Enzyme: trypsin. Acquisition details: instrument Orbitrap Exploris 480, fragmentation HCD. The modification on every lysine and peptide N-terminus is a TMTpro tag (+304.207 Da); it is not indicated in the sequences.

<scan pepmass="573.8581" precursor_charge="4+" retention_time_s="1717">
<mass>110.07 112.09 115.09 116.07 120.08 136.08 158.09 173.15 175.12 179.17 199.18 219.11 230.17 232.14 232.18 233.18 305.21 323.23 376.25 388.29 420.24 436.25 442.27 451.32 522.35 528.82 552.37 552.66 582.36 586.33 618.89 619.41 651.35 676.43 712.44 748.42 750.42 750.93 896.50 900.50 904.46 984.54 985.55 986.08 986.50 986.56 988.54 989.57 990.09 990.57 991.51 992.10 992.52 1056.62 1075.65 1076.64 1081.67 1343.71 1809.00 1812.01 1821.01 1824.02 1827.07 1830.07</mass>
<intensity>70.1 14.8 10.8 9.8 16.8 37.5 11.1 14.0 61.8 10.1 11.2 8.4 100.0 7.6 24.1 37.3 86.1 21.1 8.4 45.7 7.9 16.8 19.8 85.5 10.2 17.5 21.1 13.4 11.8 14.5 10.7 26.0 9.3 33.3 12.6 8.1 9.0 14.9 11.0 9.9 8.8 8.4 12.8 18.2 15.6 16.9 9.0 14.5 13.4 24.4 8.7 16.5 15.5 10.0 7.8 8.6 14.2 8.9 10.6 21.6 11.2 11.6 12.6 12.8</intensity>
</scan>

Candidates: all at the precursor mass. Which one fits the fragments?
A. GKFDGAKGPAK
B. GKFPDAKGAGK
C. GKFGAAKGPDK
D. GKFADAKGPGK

Select A (GKFDGAKGPAK).

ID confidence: very high
Ions assigned: 120.08 (imm. F), 305.21 (whole tag), 451.32 (y1), 522.35 (y2), 528.82 (b4^2), 618.89 (y7^2), 619.41 (y3), 676.43 (y4), 1056.62 (b4)